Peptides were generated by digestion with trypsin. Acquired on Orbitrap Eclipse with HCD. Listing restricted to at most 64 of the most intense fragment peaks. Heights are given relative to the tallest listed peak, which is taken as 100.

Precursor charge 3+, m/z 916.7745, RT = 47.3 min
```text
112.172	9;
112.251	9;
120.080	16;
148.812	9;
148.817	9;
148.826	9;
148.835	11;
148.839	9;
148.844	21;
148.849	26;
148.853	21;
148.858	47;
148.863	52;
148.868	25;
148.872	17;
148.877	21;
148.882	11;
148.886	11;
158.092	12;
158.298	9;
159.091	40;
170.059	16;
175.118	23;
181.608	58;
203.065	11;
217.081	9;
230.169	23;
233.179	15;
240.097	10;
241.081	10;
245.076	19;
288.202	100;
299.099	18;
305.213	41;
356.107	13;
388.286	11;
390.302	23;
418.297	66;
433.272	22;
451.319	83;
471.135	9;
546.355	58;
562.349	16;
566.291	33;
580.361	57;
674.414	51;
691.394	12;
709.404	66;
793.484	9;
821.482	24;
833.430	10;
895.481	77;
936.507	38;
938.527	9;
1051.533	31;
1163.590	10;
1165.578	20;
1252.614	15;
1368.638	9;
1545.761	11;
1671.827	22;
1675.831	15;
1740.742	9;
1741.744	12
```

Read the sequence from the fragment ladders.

The precursor at m/z 916.7745 with charge 3+ has a neutral mass of 2747.302 Da.

y ladder, read from the C-terminal end, beginning with water plus a proton (19.018):
y1 451.319: +432.301 = K(+304.21)
y2 580.361: +129.042 = E
y3 709.404: +129.043 = E
y4 895.481: +186.077 = W
Remainder from the last y ion to MH+: 1852.83 = residues not identified by this step

b series, N-terminal residue first, counted from a proton (1.007):
b1 418.297: +417.290 = L/I with the terminal +304.21
b2 546.355: +128.058 = Q
b3 674.414: +128.059 = Q
b4 821.482: +147.068 = F
b5 936.507: +115.025 = D
b6 1051.533: +115.026 = D
b? 1165.578: +114.045 = a mass that would fit N, or G + G
b? 1252.614: +87.036 = S
b? 1740.742: +488.128 = residues not identified by this step

The complement of y 895.481 lies 113.09 from b 1740.742: L/I

Combined: (tmtpro)-LQQFDD<114.045>S<488.128>LWEEK(tmtpro). These steps give only the mass of each gap. Mass does not tell L from I, so L stands for either.

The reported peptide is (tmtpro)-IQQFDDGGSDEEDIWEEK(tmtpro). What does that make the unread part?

114.045 Da is GG, whose residues add up to 114.043.
488.128 Da is DEED, whose residues add up to 488.139.
Calculated mass 2747.306 Da; observed 2747.302 Da.

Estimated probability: 0.99
Peak identities: imm. F (120.080), imm. W (159.091), internal SD (203.065), internal DE-CO (217.081), internal DE (245.076), cleaved tag (305.213), a1+ (390.302), b1+ (418.297), y1+ (451.319), b2+ (546.355), y2-H2O+ (562.349), y2+ (580.361), b3+ (674.414), y3-H2O+ (691.394), y3+ (709.404), a4+ (793.484), b4+ (821.482), y4+ (895.481), b5+ (936.507), b6+ (1051.533), b8+ (1165.578), b9+ (1252.614), b13+ (1740.742), b13+ M+1 (1741.744)